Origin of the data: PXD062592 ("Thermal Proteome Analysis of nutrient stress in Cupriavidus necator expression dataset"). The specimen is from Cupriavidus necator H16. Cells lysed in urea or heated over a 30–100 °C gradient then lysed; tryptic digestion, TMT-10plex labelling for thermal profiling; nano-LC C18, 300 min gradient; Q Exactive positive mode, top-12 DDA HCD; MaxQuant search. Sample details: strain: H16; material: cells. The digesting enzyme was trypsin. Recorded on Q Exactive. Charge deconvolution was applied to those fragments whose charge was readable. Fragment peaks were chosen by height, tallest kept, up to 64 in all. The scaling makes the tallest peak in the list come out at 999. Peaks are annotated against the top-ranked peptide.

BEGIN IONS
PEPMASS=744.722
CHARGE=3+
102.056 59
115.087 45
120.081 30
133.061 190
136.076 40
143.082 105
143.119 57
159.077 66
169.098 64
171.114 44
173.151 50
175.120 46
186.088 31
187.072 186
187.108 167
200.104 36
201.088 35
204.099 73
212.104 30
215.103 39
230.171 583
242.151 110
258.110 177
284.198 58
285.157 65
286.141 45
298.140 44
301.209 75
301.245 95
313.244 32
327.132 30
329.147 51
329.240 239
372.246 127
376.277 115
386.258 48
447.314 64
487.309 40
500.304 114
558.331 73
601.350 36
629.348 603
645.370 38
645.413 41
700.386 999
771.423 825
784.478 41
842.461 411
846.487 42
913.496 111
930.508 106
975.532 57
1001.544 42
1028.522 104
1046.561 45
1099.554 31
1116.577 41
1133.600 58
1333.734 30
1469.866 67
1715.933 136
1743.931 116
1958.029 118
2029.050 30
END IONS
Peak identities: y1 +N 133.061, y2 +A 204.099, y6 846.487, y7 +E 975.532, y8 +A 1046.561, y9 +S 1133.600, b1 +[TMT6plex]-A 301.209, b2 +A 372.246, b3 +Q 500.304, b4 +E 629.348, b5 +A 700.386, b6 +A 771.423, b7 +A 842.461, b8 +A 913.496, b9 +D 1028.522, b10 +A 1099.554, b14 1743.931, b16 +VD 1958.029, b17 +A 2029.050, y2-H2O 186.088, y2-NH3 187.072, y3-NH3 258.110, y9-NH3 1116.577, a4 601.350, a14 1715.933, int(AA-CO) 115.087, int(AA) 143.082, int(AS) 159.077, int(VD-CO) 187.108, int(AQ) 200.104, int(EA) 201.088, int(VD) 215.103, int(AAAA) 285.157, int(VDA) 286.141, int(AQE) 329.147, int(EK[TMT6plex]) 487.309, Imm-E 102.056, whole tag 230.171
Peptide: [TMT6plex]-AAQEAAAADASAEK[TMT6plex]VDAAN (high, 99%)
Mods: a TMT 6/10/11-plex tag on the N-terminus and a TMT 6/10/11-plex tag on K14; Monoisotopic mass: 2231.1435 Da; Share of listed intensity explained: 79%; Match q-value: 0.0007; Protein match: Potassium binding protein Kbp (lysM, Q0KCT9); Residues: 22-40; Protein's organism: Cupriavidus necator; Order not fixed by the main ion series: V15-D16